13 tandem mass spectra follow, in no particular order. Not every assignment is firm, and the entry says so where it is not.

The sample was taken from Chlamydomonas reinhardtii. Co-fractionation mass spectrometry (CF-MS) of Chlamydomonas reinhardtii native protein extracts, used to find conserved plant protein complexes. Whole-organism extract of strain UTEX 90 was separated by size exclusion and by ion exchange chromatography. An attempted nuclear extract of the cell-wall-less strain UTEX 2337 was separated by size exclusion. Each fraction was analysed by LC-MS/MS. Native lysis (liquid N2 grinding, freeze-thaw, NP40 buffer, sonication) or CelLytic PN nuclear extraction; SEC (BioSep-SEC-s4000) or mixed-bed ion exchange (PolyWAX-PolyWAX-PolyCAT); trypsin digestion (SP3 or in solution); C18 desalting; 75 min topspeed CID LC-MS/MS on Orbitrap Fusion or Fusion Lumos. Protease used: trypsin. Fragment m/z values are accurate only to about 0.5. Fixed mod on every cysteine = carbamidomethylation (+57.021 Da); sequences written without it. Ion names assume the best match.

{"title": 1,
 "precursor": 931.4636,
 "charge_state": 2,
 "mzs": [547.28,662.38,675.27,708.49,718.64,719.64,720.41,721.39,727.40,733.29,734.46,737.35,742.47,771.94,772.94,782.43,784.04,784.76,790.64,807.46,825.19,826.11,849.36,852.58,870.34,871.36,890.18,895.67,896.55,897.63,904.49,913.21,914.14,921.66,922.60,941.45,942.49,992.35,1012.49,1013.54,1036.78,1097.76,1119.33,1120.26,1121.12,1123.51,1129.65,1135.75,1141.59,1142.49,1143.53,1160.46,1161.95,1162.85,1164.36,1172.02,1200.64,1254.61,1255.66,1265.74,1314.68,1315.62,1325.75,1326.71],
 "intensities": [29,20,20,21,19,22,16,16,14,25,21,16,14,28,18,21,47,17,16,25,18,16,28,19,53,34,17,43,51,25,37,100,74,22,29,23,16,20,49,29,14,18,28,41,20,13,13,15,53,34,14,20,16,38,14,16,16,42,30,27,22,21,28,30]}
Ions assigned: y5 547.28, y6 662.38, y7 733.29, y8 870.34, y9 941.45, y10 1012.49, y11 1141.59, y12 1254.61, y13 1325.75, y14(2+) 727.40, y15(2+) 784.04, b7 849.36, b12 1314.68, y11-H2O 1123.51, y8 iso1 871.36, y9 iso1 942.49, y10 iso1 1013.54, y11 iso1 1142.49, y12 iso1 1255.66, b12 iso1 1315.62, y13 iso1 1326.71
Best match: YMLQALEAAHADATEVK selected as M+1
How sure: very strong
Modified residues: none
Backbone bonds with an ion: 11 of 16
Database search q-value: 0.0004

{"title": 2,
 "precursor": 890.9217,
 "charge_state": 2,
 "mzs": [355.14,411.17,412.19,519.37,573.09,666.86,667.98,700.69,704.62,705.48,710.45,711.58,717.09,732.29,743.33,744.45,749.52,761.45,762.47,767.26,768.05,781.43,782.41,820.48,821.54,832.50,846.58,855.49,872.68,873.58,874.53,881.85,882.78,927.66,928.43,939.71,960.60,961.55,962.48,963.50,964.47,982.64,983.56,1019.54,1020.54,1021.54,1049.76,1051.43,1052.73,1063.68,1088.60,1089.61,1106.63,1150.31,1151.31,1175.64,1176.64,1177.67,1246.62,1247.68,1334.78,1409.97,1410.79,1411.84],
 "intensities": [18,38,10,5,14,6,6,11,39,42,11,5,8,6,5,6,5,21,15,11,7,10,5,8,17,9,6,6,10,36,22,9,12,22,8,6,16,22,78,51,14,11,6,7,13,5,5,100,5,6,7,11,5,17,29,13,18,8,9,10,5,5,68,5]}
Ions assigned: y5 519.37, y7 704.62, y8 761.45, y9 832.50, y11 960.60, y13 1088.60, y14 1175.64, y15 1246.62, y16(2+) 717.09, b7 749.52, b8 820.48, b11 1019.54, y8-NH3 744.45, b9-H2O 873.58, a15 1334.78, b9-H2O iso1 874.53
Best match: FEAWASGAAGAGGQTAAEK selected as M+1
How sure: very strong
Modified residues: none
Backbone bonds with an ion: 10 of 18
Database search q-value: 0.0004

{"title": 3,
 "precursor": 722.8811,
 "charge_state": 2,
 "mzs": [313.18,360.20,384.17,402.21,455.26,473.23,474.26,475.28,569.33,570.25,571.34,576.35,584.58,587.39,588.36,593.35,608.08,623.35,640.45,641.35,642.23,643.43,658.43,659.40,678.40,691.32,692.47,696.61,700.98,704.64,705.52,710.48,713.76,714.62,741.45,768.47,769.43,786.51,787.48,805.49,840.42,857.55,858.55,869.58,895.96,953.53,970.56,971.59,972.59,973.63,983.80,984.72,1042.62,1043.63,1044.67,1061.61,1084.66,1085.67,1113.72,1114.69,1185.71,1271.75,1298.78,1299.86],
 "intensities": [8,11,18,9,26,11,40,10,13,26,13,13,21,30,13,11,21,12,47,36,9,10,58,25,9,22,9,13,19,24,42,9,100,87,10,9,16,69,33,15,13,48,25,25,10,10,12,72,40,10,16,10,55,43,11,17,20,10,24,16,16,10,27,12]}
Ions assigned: y4 360.20, y5 474.26, y6 587.39, y7 658.43, y8 786.51, y9 857.55, y10 972.59, y11 1043.63, y12 1114.69, b5 402.21, b6 473.23, b7 588.36, b11 971.59, b15 1298.78, y6-H2O 569.33, y7-H2O 640.45, b4-H2O 313.18, b5-H2O 384.17, b6-H2O 455.26, b7-H2O 570.25, b9-H2O 769.43, b10-H2O 840.42, b11-H2O 953.53, precursor-H2O(2+) 713.76, y5 iso1 475.28, y10 iso1 973.63, y11 iso1 1044.67, b15 iso1 1299.86
Best match: TGATAAN(+0.98)AQALNAAAK
How sure: strong
Modified residues: deamidation on N7
Backbone bonds with an ion: 10 of 15

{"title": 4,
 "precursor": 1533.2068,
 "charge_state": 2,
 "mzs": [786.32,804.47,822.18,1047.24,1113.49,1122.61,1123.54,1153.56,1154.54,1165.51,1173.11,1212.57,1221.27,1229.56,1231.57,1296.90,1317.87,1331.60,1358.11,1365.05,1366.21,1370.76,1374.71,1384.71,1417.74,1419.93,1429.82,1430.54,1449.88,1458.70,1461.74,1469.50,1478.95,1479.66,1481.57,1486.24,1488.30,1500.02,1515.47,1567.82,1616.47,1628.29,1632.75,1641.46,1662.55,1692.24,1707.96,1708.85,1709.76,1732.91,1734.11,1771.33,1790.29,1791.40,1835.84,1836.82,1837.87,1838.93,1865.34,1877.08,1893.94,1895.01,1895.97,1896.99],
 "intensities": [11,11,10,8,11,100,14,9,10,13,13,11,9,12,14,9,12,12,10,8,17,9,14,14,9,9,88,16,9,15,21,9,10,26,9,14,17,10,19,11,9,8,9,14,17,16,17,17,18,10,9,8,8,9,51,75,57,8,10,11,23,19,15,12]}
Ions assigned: y8 1153.56, y11 1479.66, y15 1835.84, b8 822.18, b12 1229.56, y11-H2O 1461.74, b11-NH3 1113.49, b12-NH3 1212.57, b15-NH3 1481.57, b16-H2O 1567.82, b19-H2O 1893.94, b19-H2O iso1 1895.01
Best match: TDTACTATPPNVPATSNVLACDWYPWR selected as M+1
How sure: very weak
Other candidates: TDTACTATPPNVPATSN(+0.98)VLACDWYPWR (very weak); TDTACTATPPN(+0.98)VPATSNVLACDWYPWR (very weak)
Either deamidation, or the instrument picked a heavier isotope.

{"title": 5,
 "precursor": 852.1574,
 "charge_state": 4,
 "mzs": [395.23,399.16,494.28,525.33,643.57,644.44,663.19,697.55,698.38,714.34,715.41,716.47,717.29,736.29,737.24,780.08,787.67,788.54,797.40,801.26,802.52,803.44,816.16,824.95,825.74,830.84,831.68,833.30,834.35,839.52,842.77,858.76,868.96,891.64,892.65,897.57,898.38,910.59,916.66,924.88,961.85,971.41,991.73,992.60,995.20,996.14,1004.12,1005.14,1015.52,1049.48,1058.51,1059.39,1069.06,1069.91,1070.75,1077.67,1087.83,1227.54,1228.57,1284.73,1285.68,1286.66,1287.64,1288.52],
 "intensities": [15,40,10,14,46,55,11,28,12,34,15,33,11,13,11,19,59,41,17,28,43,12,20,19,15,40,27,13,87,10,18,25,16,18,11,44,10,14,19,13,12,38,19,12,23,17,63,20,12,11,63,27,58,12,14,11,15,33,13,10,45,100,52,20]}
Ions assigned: y3 395.23, y4 494.28, y6 714.34, y7 801.26, y9 1015.52, b9 1049.48, b9(2+) 525.33, b15(2+) 802.52, b20(2+) 995.20, b22(2+) 1087.83, b27(3+) 897.57, b28(3+) 916.66, b30(3+) 1004.12, b31(3+) 1058.51, b16(2+) or b25(3+) 830.84, y6 iso1 715.41
Best match: LHTHM(+15.99)ATLQPEEGAAGGAEAGQSQTLSGYVYGR selected as M+2
How sure: strong
Modified residues: oxidation on M5
Backbone bonds with an ion: 11 of 32
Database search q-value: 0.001

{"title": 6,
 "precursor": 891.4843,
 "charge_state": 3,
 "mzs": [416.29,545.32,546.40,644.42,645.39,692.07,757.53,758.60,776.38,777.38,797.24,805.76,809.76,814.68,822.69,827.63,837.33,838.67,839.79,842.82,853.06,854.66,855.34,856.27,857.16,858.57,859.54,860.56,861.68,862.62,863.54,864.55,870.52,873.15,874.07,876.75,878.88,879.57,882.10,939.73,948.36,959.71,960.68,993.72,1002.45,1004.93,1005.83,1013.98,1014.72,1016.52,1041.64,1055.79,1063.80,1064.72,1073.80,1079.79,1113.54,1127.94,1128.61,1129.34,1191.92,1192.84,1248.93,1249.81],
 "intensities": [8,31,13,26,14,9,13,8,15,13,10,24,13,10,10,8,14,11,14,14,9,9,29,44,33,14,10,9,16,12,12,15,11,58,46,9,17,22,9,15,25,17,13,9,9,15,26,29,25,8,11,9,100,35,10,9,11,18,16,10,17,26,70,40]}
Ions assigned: y3 416.29, y4 545.32, y5 644.42, y6 757.53, y7 858.57, y8 959.71, y15(2+) 842.82, b8 776.38, b14(2+) 692.07, b17(2+) 856.27, b22(2+) 1127.94, b23(2+) 1191.92, y4 iso1 546.40, y5 iso1 645.39, y6 iso1 758.60, y7 iso1 859.54, y8 iso1 960.68
Best match: HAAADPNVPLPDLASQLTTLVEQIR selected as M+3
How sure: weak
Other candidates: HAAADPNVPLPDLASQ(+0.98)LTTLVEQIR selected as M+2 (very weak)
Either deamidation, or the instrument picked a heavier isotope.

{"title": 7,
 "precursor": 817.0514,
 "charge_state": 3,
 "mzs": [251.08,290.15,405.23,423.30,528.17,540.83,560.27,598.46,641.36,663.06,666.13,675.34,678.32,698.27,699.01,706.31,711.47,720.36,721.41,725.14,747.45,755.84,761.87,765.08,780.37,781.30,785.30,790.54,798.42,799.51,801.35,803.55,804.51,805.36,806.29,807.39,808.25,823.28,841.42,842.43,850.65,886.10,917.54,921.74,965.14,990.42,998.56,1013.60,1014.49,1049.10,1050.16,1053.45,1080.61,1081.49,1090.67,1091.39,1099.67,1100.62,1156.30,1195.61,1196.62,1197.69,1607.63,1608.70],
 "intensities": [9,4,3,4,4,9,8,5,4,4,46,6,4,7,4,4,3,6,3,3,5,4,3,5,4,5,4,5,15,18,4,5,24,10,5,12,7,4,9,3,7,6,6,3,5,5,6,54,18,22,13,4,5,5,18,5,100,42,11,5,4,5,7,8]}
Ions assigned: y4 560.27, y5 675.34, y7 917.54, y8 1080.61, y8(2+) 540.83, y9 1195.61, y10(2+) 663.06, y11(2+) 698.27, y12(2+) 755.84, y13 1607.63, y13(2+) 804.51, y14(2+) 886.10, y16(2+) 965.14, y17(2+) 1013.60, y18(2+) 1049.10, y19(2+) 1099.67, y20(2+) 1156.30, b2 251.08, b4 423.30, b7 678.32, b8 841.42, b10 1053.45, y19-H2O(2+) 1090.67, b4-H2O 405.23, b8 iso1 842.43, y9 iso1 1196.62, y13 iso1 1608.70
Best match: HLTAPSAYPDAEDYIEDQKER selected as M+1
How sure: very strong
Modified residues: none
Backbone bonds with an ion: 15 of 20
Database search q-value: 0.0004

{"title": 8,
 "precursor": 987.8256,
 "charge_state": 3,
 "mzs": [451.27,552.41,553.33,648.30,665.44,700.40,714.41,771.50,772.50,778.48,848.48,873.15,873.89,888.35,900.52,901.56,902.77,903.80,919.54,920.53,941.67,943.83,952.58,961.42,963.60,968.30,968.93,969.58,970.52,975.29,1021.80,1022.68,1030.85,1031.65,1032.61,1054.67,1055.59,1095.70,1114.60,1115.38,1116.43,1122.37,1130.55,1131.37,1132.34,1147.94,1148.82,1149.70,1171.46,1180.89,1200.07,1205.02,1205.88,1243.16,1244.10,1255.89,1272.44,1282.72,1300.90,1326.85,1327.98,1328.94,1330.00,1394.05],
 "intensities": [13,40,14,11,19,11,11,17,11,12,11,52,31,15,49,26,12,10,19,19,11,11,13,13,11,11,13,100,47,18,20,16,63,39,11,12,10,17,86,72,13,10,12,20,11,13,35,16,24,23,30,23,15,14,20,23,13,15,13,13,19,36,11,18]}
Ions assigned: y3 451.27, y4 552.41, y5 665.44, y6 778.48, y10 1282.72, y17(2+) 1030.85, y19(2+) 1130.55, b7 700.40, b8 771.50, b9 900.52, b22(2+) 1205.02, a10 or b18(2+) 969.58, y8 or y17-H2O(2+) 1021.80, y4 iso1 553.33, b9 iso1 901.56
Best match: AIMGDIVAEPFSGEIFTCDQLLTYLR selected as M+2
How sure: strong
Modified residues: only the fixed ones
Backbone bonds with an ion: 8 of 25
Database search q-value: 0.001

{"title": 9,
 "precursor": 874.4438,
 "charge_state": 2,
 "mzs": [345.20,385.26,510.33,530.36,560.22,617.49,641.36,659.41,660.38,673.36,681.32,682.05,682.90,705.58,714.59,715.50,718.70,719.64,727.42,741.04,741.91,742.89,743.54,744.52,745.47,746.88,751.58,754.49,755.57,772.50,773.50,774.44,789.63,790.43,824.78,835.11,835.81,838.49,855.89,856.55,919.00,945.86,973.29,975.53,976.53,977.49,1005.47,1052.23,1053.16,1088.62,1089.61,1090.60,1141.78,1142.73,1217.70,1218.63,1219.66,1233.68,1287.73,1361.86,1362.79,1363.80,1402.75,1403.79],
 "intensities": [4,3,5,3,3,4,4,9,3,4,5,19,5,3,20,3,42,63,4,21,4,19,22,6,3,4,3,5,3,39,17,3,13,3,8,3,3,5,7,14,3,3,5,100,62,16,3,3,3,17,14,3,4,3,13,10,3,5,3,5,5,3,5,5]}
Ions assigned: y3 345.20, y5 560.22, y6 617.49, y9 975.53, y10 1088.62, y11 1217.70, y13(2+) 714.59, y14(2+) 742.89, b5 530.36, b6 659.41, b7 772.50, b13 1402.75, b6-H2O 641.36, b7-H2O 754.49, b6 iso1 660.38, b7-H2O iso1 755.57, b7 iso1 773.50, y9 iso1 976.53, y10 iso1 1089.61, y11 iso1 1218.63, b13 iso1 1403.79
Best match: VYGPIEIPCTGSQPTK selected as M+1
How sure: very strong
Modified residues: only the fixed ones
Backbone bonds with an ion: 8 of 15
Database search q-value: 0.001

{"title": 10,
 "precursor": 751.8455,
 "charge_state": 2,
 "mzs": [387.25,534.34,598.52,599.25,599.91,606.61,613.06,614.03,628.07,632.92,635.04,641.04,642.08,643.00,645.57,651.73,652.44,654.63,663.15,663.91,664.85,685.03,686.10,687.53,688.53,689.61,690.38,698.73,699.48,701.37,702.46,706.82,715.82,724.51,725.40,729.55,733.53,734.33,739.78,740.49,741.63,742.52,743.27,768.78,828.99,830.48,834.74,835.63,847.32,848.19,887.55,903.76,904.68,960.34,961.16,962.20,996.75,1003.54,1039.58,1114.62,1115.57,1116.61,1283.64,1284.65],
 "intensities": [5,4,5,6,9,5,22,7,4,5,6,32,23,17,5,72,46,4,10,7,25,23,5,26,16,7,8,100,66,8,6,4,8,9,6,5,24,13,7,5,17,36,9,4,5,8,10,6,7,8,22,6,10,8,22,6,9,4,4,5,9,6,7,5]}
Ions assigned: y4 387.25, y5 534.34, y8 887.55, y12(2+) 651.73, b8 743.27, b9 830.48, b11 1114.62, b14(2+) 698.73, y7-H2O 740.49, y10-H2O 1115.57, y12-H2O 1283.64, precursor-H2O(2+) 741.63, y10-H2O iso1 1116.61, y12-H2O iso1 1284.65
Best match: GAAPAMDESHFPALS selected as M+2
How sure: very strong
Modified residues: none
Backbone bonds with an ion: 7 of 14
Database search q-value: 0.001

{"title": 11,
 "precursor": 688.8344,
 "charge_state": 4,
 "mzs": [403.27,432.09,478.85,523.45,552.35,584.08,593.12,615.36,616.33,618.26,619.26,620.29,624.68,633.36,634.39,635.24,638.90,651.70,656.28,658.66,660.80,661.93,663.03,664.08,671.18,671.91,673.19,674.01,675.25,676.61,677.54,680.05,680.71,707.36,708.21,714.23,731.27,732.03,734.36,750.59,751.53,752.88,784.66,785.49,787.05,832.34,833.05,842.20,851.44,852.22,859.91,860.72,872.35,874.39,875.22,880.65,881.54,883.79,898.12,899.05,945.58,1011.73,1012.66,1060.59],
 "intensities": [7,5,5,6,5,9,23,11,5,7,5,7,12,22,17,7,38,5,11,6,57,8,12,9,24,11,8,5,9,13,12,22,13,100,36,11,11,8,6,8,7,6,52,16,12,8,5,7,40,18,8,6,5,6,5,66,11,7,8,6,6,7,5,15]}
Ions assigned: y3 403.27, y6 734.36, y13(2+) 784.66, y17(2+) 1011.73, y18(3+) 707.36, y22(3+) 851.44, b6 633.36, b11(2+) 593.12, b14(2+) 750.59, b17(2+) 945.58, b6-H2O 615.36, b6-H2O iso1 616.33
Best match: ISGHTHPPELDPAFWGFKDTDLDR selected as M+1
How sure: very strong
Modified residues: none
Backbone bonds with an ion: 8 of 23
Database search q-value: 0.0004

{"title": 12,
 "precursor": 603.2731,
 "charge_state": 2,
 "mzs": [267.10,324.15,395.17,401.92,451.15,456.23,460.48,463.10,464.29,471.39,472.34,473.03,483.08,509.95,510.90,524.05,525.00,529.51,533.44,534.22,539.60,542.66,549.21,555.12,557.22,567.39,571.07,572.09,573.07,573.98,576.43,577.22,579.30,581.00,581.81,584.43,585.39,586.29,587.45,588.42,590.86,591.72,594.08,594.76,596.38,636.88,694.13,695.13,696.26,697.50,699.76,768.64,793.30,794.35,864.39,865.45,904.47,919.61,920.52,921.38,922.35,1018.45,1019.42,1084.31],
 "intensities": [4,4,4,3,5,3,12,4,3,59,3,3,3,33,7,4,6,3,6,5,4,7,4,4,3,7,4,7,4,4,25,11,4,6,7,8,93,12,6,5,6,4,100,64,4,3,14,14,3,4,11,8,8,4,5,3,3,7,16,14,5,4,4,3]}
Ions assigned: y4 463.10, y6 694.13, y7 793.30, y8 864.39, y10 1018.45, y10(2+) 509.95, precursor-H2O(2+) 594.08, precursor-NH3(2+) 594.76, y7 iso1 794.35, y8 iso1 865.45
Best match: WPGAVCACAGR selected as M+1
How sure: very strong
Modified residues: only the fixed ones
Backbone bonds with an ion: 5 of 10
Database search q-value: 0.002

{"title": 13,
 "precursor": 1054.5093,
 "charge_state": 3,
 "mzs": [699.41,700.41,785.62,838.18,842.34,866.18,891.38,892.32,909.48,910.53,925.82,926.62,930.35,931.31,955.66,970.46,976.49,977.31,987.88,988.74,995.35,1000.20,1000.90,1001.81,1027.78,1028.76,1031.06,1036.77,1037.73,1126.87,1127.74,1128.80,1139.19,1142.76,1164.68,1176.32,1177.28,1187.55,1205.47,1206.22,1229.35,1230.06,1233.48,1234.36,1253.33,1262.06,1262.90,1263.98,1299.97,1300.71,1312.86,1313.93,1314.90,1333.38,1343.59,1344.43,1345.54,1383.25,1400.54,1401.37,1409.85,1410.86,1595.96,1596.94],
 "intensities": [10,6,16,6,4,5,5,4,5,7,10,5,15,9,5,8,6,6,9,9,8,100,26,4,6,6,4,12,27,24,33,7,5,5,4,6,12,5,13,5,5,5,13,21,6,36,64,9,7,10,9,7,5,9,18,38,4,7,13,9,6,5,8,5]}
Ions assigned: y10 1028.76, y18(2+) 930.35, y19(2+) 987.88, y24(2+) 1233.48, y25(2+) 1262.06, y27(2+) 1400.54, b9 909.48, b11 1187.55, b22(2+) 1164.68, b19-H2O(2+) 1000.90, y21(2+) or b21-H2O(2+) 1126.87, y13 or y26(2+) 1343.59
Best match: SFQLYGGGVYDDPTCGTSLN(+0.98)HGVLVVGYGK
How sure: weak
Other candidates: SFQLYGGGVYDDPTCGTSLNHGVLVVGYGK selected as M+1 (very weak)
Either deamidation, or the instrument picked a heavier isotope.